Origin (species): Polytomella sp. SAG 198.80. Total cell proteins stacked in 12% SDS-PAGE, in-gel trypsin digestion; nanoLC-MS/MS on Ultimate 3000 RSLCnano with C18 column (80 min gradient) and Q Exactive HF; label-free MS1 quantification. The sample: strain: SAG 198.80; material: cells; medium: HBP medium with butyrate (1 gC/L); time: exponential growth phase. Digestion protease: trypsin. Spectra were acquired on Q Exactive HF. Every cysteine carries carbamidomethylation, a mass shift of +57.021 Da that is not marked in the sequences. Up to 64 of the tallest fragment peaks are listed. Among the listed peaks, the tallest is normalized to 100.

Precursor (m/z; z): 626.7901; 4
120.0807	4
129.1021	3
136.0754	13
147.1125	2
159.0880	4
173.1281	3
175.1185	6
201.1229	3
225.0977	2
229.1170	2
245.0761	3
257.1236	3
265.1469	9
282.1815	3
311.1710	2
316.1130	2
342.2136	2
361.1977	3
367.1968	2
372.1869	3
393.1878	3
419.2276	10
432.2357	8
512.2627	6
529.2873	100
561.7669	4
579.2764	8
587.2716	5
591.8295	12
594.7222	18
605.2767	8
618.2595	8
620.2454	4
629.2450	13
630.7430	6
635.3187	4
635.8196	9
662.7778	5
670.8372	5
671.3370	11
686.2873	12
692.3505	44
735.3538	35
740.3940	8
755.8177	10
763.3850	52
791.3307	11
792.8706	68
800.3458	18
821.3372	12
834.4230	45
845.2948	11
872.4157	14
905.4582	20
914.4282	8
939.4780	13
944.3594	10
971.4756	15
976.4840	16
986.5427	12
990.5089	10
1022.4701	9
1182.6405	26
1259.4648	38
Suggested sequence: none found